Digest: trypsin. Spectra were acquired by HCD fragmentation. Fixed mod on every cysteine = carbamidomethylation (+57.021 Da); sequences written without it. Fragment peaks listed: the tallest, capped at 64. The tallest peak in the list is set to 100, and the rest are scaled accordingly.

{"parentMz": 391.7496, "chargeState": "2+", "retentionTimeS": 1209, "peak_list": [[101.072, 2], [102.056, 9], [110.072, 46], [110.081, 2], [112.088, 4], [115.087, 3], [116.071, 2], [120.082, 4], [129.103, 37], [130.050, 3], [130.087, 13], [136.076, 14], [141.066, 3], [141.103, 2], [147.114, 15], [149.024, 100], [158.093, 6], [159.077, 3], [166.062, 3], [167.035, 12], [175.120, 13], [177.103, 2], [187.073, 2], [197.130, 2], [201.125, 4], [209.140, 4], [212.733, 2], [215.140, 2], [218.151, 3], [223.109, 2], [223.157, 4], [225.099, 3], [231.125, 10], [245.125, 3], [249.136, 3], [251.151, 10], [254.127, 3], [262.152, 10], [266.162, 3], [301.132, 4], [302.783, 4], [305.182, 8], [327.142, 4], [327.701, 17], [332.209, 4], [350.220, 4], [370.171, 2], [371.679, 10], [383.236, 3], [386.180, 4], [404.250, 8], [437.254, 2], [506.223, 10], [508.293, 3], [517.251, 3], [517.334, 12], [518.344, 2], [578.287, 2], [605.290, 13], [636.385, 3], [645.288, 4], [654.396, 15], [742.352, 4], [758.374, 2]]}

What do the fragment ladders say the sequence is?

Precursor record: m/z 391.7496 | charge 2+ | neutral mass 781.485 Da.

We read the y series from the C-terminus, starting from water plus a proton (19.018):
y1 147.114: +128.096 = K
y2 218.151: +71.037 = A
y3 305.182: +87.031 = S
y4 404.250: +99.068 = V
y5 517.334: +113.084 = L/I
y6 654.396: +137.062 = H
Whole peptide (MH+) minus the last y ion: 128.10 = K

The b series goes from the N-terminus, and its starting value is a proton (1.007):
b2 266.162: +265.155 = a gap (could be H + K, in either order)
b(n) 636.385: +370.223 = an unread stretch
Subtracting water and the last b ion from MH+: 128.10 = K

Match = KHLVSAK, mass (calc.) = 781.481 Da. Caveat: nothing in these steps tells L from I.

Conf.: 99%
Assigned peaks:
110.072,Imm-H
129.103,y_1-H2O
130.087,y_1-NH3
147.114,y_1
201.125,y_2-NH3
218.151,y_2
249.136,b_2-NH3
266.162,b_2
305.182,y_3
327.701,y_6 2+
350.220,internal HLV
383.236,precursor-NH3 2+
404.250,y_4
437.254,internal HLVS
517.334,y_5
636.385,b_6
654.396,y_6